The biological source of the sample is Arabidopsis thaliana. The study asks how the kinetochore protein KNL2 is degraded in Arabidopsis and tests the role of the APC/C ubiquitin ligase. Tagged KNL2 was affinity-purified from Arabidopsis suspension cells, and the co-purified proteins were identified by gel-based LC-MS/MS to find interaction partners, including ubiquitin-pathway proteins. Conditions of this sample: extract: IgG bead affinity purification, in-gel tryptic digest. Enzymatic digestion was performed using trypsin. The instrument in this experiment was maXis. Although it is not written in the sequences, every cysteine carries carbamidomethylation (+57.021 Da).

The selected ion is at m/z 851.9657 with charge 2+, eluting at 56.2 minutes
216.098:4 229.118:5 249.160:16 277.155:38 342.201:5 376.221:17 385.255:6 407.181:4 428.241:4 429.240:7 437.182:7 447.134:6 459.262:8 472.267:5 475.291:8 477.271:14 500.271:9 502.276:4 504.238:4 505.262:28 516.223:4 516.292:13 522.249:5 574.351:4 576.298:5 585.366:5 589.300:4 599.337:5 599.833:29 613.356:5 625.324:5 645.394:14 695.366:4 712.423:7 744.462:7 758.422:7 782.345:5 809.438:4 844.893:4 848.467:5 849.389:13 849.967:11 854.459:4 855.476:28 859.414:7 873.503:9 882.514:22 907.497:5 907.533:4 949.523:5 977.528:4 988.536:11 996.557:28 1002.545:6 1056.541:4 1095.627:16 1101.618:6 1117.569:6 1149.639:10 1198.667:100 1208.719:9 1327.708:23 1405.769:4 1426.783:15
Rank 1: YLVEPIDEVAVQSLK (prob. 99%)
Modifications: none | Molecular formula: C78H127N17O25 | Calculated mass: 1701.9189 Da | Precursor mass error: -1.2 ppm | Bonds covered: 10 of 14 | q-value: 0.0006 | Precursor neutral mass: 1701.917 Da | Residues the ladder does not order: Y1-L2, Q12-K15
Annotation: y11 = 1198.67, b2 = 277.16, y11++ = 599.83, b4 = 505.26, y12 = 1327.71, b3 = 376.22, a2 = 249.16, y13 = 1426.78, a4 = 477.27, y6 = 645.39, y9 = 988.54, y8 = 873.50, y4 = 475.29, y7 = 744.46, y10 = 1101.62, int(LVE) = 342.20, int(VE) = 229.12, y5 = 574.35, int(QS) = 216.10